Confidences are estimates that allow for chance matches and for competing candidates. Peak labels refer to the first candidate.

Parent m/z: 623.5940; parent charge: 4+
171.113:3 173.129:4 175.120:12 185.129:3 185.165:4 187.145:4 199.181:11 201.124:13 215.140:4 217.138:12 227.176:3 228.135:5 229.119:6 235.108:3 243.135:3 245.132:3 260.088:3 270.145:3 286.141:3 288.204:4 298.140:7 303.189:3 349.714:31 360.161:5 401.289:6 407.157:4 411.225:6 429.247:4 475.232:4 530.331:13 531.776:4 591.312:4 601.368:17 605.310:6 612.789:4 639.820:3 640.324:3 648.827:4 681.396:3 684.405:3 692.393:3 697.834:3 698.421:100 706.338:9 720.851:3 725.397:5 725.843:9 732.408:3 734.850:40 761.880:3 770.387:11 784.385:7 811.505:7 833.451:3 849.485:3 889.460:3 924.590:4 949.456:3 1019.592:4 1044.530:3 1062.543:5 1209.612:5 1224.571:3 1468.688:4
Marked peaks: 175.120: y1; 288.204: y2; 401.289: y3; 530.331: y4; 601.368: y5; 698.421: y6; 349.714: y6^2; 811.505: y7; 924.590: y8; 245.132: b2; 360.161: b3; 949.456: b8; 475.232: b8^2; 1062.543: b9; 531.776: b9^2; 1209.612: b10; 605.310: b10^2; 648.827: b11^2; 706.338: b12^2; 1468.688: b13; 734.850: b13^2; 784.385: b14^2; 681.396: y6-NH3; 1044.530: b9-H2O; 639.820: b11-H2O^2; 725.843: b13-H2O^2; 217.138: a2; 187.145: int TL-CO; 199.181: int LL-CO; 201.124: int ID-CO; 215.140: int TL; 227.176: int LL; 229.119: int ID; 235.108: int FS; 243.135: int EL; 260.088: int SDG; 298.140: int PAE; 407.157: int FSDG; 411.225: int LPAE; 640.324: b11-H2O^2 M+1
Plausible peptides: {"MIDLHTHTLFSDGVLLPAELIR": "99%"}
Theoretical neutral mass: 2490.3305 Da
Explained intensity: 81%
Cleavages seen: 16 of 21
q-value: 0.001
Residues the ladder does not order: M1-I2, L4-T8

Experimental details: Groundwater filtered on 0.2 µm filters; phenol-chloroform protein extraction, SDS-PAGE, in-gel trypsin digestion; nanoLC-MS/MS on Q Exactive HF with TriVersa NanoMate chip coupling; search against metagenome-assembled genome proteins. The sample: material: groundwater filter biomass (0.2 µm); setting: karstic carbonate rock aquifer groundwater; extract: phenol-chloroform protein extract, in-gel tryptic digest. Protein cleavage by trypsin. Fragmentation: HCD; instrument: Q Exactive HF.